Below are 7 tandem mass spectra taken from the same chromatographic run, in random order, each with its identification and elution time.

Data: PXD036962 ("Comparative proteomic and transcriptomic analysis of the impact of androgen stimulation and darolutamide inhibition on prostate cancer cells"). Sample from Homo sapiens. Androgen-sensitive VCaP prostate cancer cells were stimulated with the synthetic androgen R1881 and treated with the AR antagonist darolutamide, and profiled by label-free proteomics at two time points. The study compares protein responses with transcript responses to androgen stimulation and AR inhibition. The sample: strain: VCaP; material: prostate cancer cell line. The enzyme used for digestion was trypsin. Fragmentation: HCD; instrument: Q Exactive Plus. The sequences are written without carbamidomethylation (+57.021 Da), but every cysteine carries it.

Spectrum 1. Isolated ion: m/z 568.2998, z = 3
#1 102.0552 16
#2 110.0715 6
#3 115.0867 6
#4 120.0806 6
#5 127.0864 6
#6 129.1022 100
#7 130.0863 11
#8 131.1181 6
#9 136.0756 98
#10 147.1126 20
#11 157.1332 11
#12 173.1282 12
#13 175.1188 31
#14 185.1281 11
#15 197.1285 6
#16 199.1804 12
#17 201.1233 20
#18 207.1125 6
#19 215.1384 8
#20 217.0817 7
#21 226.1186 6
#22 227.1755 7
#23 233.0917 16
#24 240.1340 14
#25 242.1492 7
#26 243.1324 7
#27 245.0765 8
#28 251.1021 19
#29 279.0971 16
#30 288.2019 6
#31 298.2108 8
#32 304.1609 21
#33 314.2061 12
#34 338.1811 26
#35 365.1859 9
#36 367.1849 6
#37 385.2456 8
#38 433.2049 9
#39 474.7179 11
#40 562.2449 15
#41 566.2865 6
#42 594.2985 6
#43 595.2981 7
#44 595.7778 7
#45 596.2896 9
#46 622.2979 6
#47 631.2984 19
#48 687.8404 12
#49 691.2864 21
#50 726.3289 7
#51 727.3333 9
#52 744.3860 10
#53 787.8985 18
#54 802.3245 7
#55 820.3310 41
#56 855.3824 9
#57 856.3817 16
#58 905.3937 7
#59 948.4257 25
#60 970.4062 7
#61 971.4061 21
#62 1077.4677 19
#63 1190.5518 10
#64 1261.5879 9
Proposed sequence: KSLLALEKEEEEER (prob. 99%)
Matched peaks:
#1 102.0552 16 imm E
#2 110.0715 6 none
#3 115.0867 6 none
#4 120.0806 6 none
#5 127.0864 6 none
#6 129.1022 100 none
#7 130.0863 11 none
#8 131.1181 6 none
#9 136.0756 98 none
#10 147.1126 20 none
#11 157.1332 11 none
#12 173.1282 12 none
#13 175.1188 31 y_1
#14 185.1281 11 none
#15 197.1285 6 none
#16 199.1804 12 none
#17 201.1233 20 none
#18 207.1125 6 none
#19 215.1384 8 none
#20 217.0817 7 none
#21 226.1186 6 none
#22 227.1755 7 none
#23 233.0917 16 none
#24 240.1340 14 none
#25 242.1492 7 none
#26 243.1324 7 none
#27 245.0765 8 none
#28 251.1021 19 none
#29 279.0971 16 none
#30 288.2019 6 none
#31 298.2108 8 int(LLA)
#32 304.1609 21 y_2
#33 314.2061 12 int(SLL)
#34 338.1811 26 none
#35 365.1859 9 none
#36 367.1849 6 none
#37 385.2456 8 int(SLLA)
#38 433.2049 9 y_3
#39 474.7179 11 y_7^2+
#40 562.2449 15 y_4
#41 566.2865 6 none
#42 594.2985 6 none
#43 595.2981 7 none
#44 595.7778 7 y_9^2+
#45 596.2896 9 none
#46 622.2979 6 y_10-H2O^2+
#47 631.2984 19 y_10^2+
#48 687.8404 12 y_11^2+
#49 691.2864 21 y_5
#50 726.3289 7 none
#51 727.3333 9 none
#52 744.3860 10 y_12^2+
#53 787.8985 18 y_13^2+
#54 802.3245 7 y_6-H2O
#55 820.3310 41 y_6
#56 855.3824 9 none
#57 856.3817 16 none
#58 905.3937 7 none
#59 948.4257 25 y_7
#60 970.4062 7 none
#61 971.4061 21 none
#62 1077.4677 19 y_8
#63 1190.5518 10 y_9
#64 1261.5879 9 y_10
RT: 42.5 min

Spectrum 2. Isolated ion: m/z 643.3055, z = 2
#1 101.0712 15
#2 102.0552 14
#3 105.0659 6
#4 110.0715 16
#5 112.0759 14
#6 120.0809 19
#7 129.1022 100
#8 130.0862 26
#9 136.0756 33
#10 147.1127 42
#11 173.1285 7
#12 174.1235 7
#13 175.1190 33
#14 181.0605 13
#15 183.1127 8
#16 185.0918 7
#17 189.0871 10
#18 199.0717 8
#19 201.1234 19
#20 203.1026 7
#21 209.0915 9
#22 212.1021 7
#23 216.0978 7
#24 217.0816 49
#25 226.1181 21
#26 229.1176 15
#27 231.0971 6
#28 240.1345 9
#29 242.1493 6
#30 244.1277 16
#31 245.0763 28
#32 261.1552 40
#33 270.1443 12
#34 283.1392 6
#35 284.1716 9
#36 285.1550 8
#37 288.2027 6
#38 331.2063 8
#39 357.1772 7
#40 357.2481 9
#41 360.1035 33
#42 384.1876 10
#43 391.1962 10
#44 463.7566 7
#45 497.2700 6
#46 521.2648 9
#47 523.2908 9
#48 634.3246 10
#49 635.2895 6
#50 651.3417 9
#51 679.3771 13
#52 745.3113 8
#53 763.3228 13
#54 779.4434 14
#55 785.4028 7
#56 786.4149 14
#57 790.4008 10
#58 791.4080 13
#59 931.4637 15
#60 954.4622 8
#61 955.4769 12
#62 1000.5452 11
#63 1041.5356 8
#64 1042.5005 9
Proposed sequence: DEDFKQYVNK (prob. 99%)
Matched peaks:
#1 101.0712 15 imm Q
#2 102.0552 14 imm E
#3 105.0659 6 none
#4 110.0715 16 none
#5 112.0759 14 none
#6 120.0809 19 imm F
#7 129.1022 100 y_1-H2O
#8 130.0862 26 y_1-NH3
#9 136.0756 33 imm Y
#10 147.1127 42 y_1
#11 173.1285 7 none
#12 174.1235 7 none
#13 175.1190 33 none
#14 181.0605 13 none
#15 183.1127 8 none
#16 185.0918 7 none
#17 189.0871 10 none
#18 199.0717 8 none
#19 201.1234 19 none
#20 203.1026 7 none
#21 209.0915 9 none
#22 212.1021 7 none
#23 216.0978 7 none
#24 217.0816 49 a_2
#25 226.1181 21 none
#26 229.1176 15 none
#27 231.0971 6 none
#28 240.1345 9 none
#29 242.1493 6 none
#30 244.1277 16 y_2-NH3
#31 245.0763 28 b_2
#32 261.1552 40 y_2
#33 270.1443 12 none
#34 283.1392 6 none
#35 284.1716 9 none
#36 285.1550 8 none
#37 288.2027 6 none
#38 331.2063 8 none
#39 357.1772 7 none
#40 357.2481 9 none
#41 360.1035 33 b_3
#42 384.1876 10 none
#43 391.1962 10 int(DFK)
#44 463.7566 7 y_7^2+
#45 497.2700 6 none
#46 521.2648 9 y_8^2+
#47 523.2908 9 y_4
#48 634.3246 10 y_5-NH3
#49 635.2895 6 none
#50 651.3417 9 y_5
#51 679.3771 13 none
#52 745.3113 8 b_6-H2O
#53 763.3228 13 b_6
#54 779.4434 14 y_6
#55 785.4028 7 none
#56 786.4149 14 none
#57 790.4008 10 none
#58 791.4080 13 none
#59 931.4637 15 none
#60 954.4622 8 none
#61 955.4769 12 none
#62 1000.5452 11 none
#63 1041.5356 8 y_8
#64 1042.5005 9 none
RT: 39.1 min

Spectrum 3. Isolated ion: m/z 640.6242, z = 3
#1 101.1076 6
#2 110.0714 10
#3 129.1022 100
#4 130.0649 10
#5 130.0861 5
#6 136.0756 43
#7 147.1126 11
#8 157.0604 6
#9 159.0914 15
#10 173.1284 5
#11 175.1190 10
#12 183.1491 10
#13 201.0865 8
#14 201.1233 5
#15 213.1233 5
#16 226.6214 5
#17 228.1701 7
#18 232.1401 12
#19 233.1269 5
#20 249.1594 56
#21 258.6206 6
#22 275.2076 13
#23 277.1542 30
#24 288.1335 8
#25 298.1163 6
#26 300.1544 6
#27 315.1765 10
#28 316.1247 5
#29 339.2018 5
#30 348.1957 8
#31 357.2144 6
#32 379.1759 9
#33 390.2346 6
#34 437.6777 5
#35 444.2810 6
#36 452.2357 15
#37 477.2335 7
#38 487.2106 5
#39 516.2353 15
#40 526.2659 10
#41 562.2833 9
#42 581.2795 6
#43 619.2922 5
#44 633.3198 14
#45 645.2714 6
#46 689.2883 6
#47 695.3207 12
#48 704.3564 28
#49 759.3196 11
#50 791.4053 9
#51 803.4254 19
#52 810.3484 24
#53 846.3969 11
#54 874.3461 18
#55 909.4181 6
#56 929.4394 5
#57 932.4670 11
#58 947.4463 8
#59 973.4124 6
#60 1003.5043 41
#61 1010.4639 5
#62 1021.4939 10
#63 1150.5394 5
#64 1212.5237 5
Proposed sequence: KVEWTSDTVDNEHM(+15.99)GR (prob. 99%)
Matched peaks:
#1 101.1076 6 a_1
#2 110.0714 10 imm H
#3 129.1022 100 none
#4 130.0649 10 none
#5 130.0861 5 none
#6 136.0756 43 none
#7 147.1126 11 none
#8 157.0604 6 none
#9 159.0914 15 imm W
#10 173.1284 5 none
#11 175.1190 10 y_1
#12 183.1491 10 none
#13 201.0865 8 none
#14 201.1233 5 none
#15 213.1233 5 none
#16 226.6214 5 y_4-CH4SO^2+
#17 228.1701 7 b_2
#18 232.1401 12 y_2
#19 233.1269 5 none
#20 249.1594 56 none
#21 258.6206 6 y_4^2+
#22 275.2076 13 none
#23 277.1542 30 none
#24 288.1335 8 none
#25 298.1163 6 none
#26 300.1544 6 none
#27 315.1765 10 y_3-CH4SO
#28 316.1247 5 none
#29 339.2018 5 b_3-H2O
#30 348.1957 8 none
#31 357.2144 6 b_3
#32 379.1759 9 y_3
#33 390.2346 6 none
#34 437.6777 5 y_7^2+
#35 444.2810 6 none
#36 452.2357 15 y_4-CH4SO
#37 477.2335 7 none
#38 487.2106 5 y_8^2+
#39 516.2353 15 y_4
#40 526.2659 10 b_4-NH3
#41 562.2833 9 none
#42 581.2795 6 b_10^2+
#43 619.2922 5 precursor-CH4SO^3+
#44 633.3198 14 none
#45 645.2714 6 y_5
#46 689.2883 6 y_12^2+
#47 695.3207 12 y_6-CH4SO
#48 704.3564 28 none
#49 759.3196 11 y_6
#50 791.4053 9 none
#51 803.4254 19 none
#52 810.3484 24 y_7-CH4SO
#53 846.3969 11 b_7
#54 874.3461 18 y_7
#55 909.4181 6 y_8-CH4SO
#56 929.4394 5 b_8-H2O
#57 932.4670 11 none
#58 947.4463 8 b_8
#59 973.4124 6 y_8
#60 1003.5043 41 none
#61 1010.4639 5 y_9-CH4SO
#62 1021.4939 10 none
#63 1150.5394 5 none
#64 1212.5237 5 y_11-CH4SO
Likely co-fragmented peptide: YLAEVAAGDDKK (2+), giving 147.1126 [y_1], 275.2076 [y_2], 277.1542 [b_2], 390.2346 [y_3], 477.2335 [b_4], 562.2833 [y_5], 633.3198 [y_6], 704.3564 [y_7], 803.4254 [y_8], 932.4670 [y_9], 1003.5043 [y_10]
RT: 31.4 min

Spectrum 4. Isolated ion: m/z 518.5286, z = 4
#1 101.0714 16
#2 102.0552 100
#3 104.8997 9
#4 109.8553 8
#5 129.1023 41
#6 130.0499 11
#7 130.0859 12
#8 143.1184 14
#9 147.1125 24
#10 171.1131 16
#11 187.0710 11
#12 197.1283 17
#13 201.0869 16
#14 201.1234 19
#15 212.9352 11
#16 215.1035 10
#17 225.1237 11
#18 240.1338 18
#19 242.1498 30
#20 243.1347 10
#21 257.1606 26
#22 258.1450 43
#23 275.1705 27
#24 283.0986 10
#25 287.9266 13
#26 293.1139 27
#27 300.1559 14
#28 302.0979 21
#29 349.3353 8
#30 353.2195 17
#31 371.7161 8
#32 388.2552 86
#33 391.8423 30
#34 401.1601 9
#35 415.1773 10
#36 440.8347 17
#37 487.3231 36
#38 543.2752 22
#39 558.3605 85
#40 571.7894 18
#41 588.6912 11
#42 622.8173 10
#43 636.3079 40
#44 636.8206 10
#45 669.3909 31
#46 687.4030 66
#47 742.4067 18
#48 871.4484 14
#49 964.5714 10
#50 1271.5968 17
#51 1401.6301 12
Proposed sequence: KKEDLQEVDGEIEAVLQK (prob. 99%)
Matched peaks:
#1 101.0714 16 imm Q
#2 102.0552 100 imm E
#3 104.8997 9 none
#4 109.8553 8 none
#5 129.1023 41 b_2^2+
#6 130.0499 11 none
#7 130.0859 12 y_1-NH3
#8 143.1184 14 int(AV-CO)
#9 147.1125 24 y_1
#10 171.1131 16 int(AV)
#11 187.0710 11 int(GE)
#12 197.1283 17 none
#13 201.0869 16 int(EA)
#14 201.1234 19 none
#15 212.9352 11 none
#16 215.1035 10 int(VD)
#17 225.1237 11 int(EI-H2O)
#18 240.1338 18 none
#19 242.1498 30 int(LQ)
#20 243.1347 10 int(EI)
#21 257.1606 26 y_2-H2O
#22 258.1450 43 y_2-NH3
#23 275.1705 27 y_2
#24 283.0986 10 none
#25 287.9266 13 none
#26 293.1139 27 none
#27 300.1559 14 int(GEI)
#28 302.0979 21 int(DGE)
#29 349.3353 8 none
#30 353.2195 17 none
#31 371.7161 8 none
#32 388.2552 86 y_3
#33 391.8423 30 none
#34 401.1601 9 none
#35 415.1773 10 none
#36 440.8347 17 none
#37 487.3231 36 y_4
#38 543.2752 22 b_9^2+
#39 558.3605 85 y_5
#40 571.7894 18 b_10^2+
#41 588.6912 11 none
#42 622.8173 10 none
#43 636.3079 40 b_11^2+
#44 636.8206 10 none
#45 669.3909 31 y_6-H2O
#46 687.4030 66 y_6
#47 742.4067 18 b_6
#48 871.4484 14 b_7
#49 964.5714 10 none
#50 1271.5968 17 none
#51 1401.6301 12 none
RT: 71.0 min

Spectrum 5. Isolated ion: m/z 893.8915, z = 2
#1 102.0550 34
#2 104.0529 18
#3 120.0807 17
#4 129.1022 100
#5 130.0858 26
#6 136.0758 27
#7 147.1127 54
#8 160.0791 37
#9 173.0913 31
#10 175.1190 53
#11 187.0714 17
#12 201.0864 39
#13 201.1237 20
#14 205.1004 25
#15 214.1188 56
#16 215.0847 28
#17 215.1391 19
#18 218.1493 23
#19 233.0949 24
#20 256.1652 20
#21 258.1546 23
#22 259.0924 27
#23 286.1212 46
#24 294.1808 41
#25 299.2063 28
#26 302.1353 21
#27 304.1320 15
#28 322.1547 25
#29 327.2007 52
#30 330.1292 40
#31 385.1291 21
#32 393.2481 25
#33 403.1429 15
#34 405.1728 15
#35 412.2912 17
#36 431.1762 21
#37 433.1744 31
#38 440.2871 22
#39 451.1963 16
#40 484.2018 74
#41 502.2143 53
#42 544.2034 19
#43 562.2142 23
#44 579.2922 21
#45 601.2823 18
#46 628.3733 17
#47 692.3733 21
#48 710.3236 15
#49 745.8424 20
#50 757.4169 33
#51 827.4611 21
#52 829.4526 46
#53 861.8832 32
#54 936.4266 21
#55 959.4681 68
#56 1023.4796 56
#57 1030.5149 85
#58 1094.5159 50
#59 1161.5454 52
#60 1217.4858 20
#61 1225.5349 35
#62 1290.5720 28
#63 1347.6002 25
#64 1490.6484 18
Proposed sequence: MTAEEMASDELKEM(+15.99)R (prob. 99%)
Matched peaks:
#1 102.0550 34 imm E
#2 104.0529 18 imm M
#3 120.0807 17 none
#4 129.1022 100 none
#5 130.0858 26 none
#6 136.0758 27 none
#7 147.1127 54 none
#8 160.0791 37 none
#9 173.0913 31 none
#10 175.1190 53 y_1
#11 187.0714 17 none
#12 201.0864 39 none
#13 201.1237 20 none
#14 205.1004 25 a_2
#15 214.1188 56 none
#16 215.0847 28 b_2-H2O
#17 215.1391 19 none
#18 218.1493 23 none
#19 233.0949 24 b_2
#20 256.1652 20 none
#21 258.1546 23 y_2-CH4SO
#22 259.0924 27 none
#23 286.1212 46 b_3-H2O
#24 294.1808 41 none
#25 299.2063 28 none
#26 302.1353 21 int(TAE)
#27 304.1320 15 b_3
#28 322.1547 25 y_2
#29 327.2007 52 none
#30 330.1292 40 int(AEE)
#31 385.1291 21 none
#32 393.2481 25 none
#33 403.1429 15 int(ASDE)
#34 405.1728 15 none
#35 412.2912 17 none
#36 431.1762 21 int(TAEE)
#37 433.1744 31 b_4
#38 440.2871 22 none
#39 451.1963 16 y_3
#40 484.2018 74 none
#41 502.2143 53 none
#42 544.2034 19 b_5-H2O
#43 562.2142 23 b_5
#44 579.2922 21 y_4
#45 601.2823 18 none
#46 628.3733 17 y_5-CH4SO
#47 692.3733 21 y_5
#48 710.3236 15 none
#49 745.8424 20 none
#50 757.4169 33 y_6-CH4SO
#51 827.4611 21 none
#52 829.4526 46 none
#53 861.8832 32 precursor-CH4SO^2+
#54 936.4266 21 none
#55 959.4681 68 none
#56 1023.4796 56 y_8
#57 1030.5149 85 y_9-CH4SO
#58 1094.5159 50 y_9
#59 1161.5454 52 none
#60 1217.4858 20 none
#61 1225.5349 35 none
#62 1290.5720 28 none
#63 1347.6002 25 none
#64 1490.6484 18 none
RT: 53.1 min

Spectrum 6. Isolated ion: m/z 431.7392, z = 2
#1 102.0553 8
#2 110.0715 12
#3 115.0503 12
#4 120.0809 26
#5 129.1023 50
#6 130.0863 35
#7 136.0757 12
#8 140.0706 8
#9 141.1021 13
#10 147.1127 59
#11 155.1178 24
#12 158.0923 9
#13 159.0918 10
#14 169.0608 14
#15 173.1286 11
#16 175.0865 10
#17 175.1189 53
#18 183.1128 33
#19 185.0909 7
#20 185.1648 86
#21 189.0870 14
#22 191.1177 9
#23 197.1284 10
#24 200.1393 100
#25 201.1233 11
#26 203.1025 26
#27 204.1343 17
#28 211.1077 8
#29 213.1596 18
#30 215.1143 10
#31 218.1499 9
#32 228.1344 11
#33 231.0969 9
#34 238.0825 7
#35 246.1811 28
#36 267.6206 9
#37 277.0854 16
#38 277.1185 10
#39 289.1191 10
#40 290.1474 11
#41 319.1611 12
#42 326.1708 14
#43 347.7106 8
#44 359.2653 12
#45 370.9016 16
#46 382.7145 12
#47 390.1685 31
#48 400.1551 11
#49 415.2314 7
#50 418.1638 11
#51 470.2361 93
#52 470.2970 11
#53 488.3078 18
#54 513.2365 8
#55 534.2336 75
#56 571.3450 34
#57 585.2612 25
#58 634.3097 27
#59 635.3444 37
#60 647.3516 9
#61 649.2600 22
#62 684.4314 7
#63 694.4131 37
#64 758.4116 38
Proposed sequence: NLM(+15.99)EIVK (prob. 99%)
Matched peaks:
#1 102.0553 8 imm E
#2 110.0715 12 none
#3 115.0503 12 none
#4 120.0809 26 none
#5 129.1023 50 y_1-H2O
#6 130.0863 35 y_1-NH3
#7 136.0757 12 none
#8 140.0706 8 none
#9 141.1021 13 none
#10 147.1127 59 y_1
#11 155.1178 24 none
#12 158.0923 9 none
#13 159.0918 10 none
#14 169.0608 14 none
#15 173.1286 11 none
#16 175.0865 10 none
#17 175.1189 53 none
#18 183.1128 33 none
#19 185.0909 7 none
#20 185.1648 86 none
#21 189.0870 14 none
#22 191.1177 9 none
#23 197.1284 10 none
#24 200.1393 100 a_2
#25 201.1233 11 none
#26 203.1025 26 none
#27 204.1343 17 none
#28 211.1077 8 b_2-NH3
#29 213.1596 18 none
#30 215.1143 10 none
#31 218.1499 9 none
#32 228.1344 11 b_2
#33 231.0969 9 none
#34 238.0825 7 none
#35 246.1811 28 y_2
#36 267.6206 9 none
#37 277.0854 16 none
#38 277.1185 10 none
#39 289.1191 10 none
#40 290.1474 11 none
#41 319.1611 12 none
#42 326.1708 14 none
#43 347.7106 8 none
#44 359.2653 12 y_3
#45 370.9016 16 none
#46 382.7145 12 none
#47 390.1685 31 int(LM(+15.99)E)
#48 400.1551 11 none
#49 415.2314 7 none
#50 418.1638 11 none
#51 470.2361 93 none
#52 470.2970 11 y_4-H2O
#53 488.3078 18 y_4
#54 513.2365 8 none
#55 534.2336 75 none
#56 571.3450 34 y_5-CH4SO
#57 585.2612 25 none
#58 634.3097 27 none
#59 635.3444 37 y_5
#60 647.3516 9 none
#61 649.2600 22 none
#62 684.4314 7 y_6-CH4SO
#63 694.4131 37 none
#64 758.4116 38 none
RT: 41.4 min

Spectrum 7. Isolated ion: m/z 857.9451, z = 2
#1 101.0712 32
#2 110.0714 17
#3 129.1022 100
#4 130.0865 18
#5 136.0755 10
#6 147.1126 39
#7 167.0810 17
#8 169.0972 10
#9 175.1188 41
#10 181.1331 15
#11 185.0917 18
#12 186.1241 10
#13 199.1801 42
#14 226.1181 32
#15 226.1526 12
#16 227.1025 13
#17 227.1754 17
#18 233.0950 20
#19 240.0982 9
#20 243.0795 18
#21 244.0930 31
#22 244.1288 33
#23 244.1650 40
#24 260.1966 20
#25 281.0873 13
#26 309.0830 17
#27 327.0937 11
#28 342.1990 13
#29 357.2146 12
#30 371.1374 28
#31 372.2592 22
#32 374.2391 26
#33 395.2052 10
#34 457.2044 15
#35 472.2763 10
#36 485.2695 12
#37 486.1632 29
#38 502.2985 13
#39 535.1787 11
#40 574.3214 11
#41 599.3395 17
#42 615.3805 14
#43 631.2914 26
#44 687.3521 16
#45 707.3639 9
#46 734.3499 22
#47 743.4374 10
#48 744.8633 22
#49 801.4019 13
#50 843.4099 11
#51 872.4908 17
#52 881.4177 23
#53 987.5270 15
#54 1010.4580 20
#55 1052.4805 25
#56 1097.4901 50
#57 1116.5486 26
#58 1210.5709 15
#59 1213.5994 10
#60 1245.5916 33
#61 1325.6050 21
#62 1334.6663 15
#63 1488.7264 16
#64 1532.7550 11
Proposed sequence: ILDKEEDEQLQNLK (prob. 99%)
Matched peaks:
#1 101.0712 32 imm Q
#2 110.0714 17 none
#3 129.1022 100 y_1-H2O
#4 130.0865 18 y_1-NH3
#5 136.0755 10 none
#6 147.1126 39 y_1
#7 167.0810 17 none
#8 169.0972 10 none
#9 175.1188 41 none
#10 181.1331 15 none
#11 185.0917 18 none
#12 186.1241 10 none
#13 199.1801 42 a_2
#14 226.1181 32 none
#15 226.1526 12 none
#16 227.1025 13 none
#17 227.1754 17 b_2
#18 233.0950 20 none
#19 240.0982 9 none
#20 243.0795 18 none
#21 244.0930 31 none
#22 244.1288 33 none
#23 244.1650 40 none
#24 260.1966 20 y_2
#25 281.0873 13 none
#26 309.0830 17 none
#27 327.0937 11 none
#28 342.1990 13 b_3
#29 357.2146 12 y_3-NH3
#30 371.1374 28 none
#31 372.2592 22 none
#32 374.2391 26 y_3
#33 395.2052 10 none
#34 457.2044 15 none
#35 472.2763 10 none
#36 485.2695 12 y_4-NH3
#37 486.1632 29 none
#38 502.2985 13 y_4
#39 535.1787 11 none
#40 574.3214 11 none
#41 599.3395 17 b_5
#42 615.3805 14 y_5
#43 631.2914 26 none
#44 687.3521 16 y_11^2+
#45 707.3639 9 none
#46 734.3499 22 none
#47 743.4374 10 y_6
#48 744.8633 22 y_12^2+
#49 801.4019 13 y_13^2+
#50 843.4099 11 b_7
#51 872.4908 17 y_7
#52 881.4177 23 none
#53 987.5270 15 none
#54 1010.4580 20 none
#55 1052.4805 25 none
#56 1097.4901 50 none
#57 1116.5486 26 y_9
#58 1210.5709 15 none
#59 1213.5994 10 b_10
#60 1245.5916 33 y_10
#61 1325.6050 21 none
#62 1334.6663 15 none
#63 1488.7264 16 y_12
#64 1532.7550 11 none
RT: 47.1 min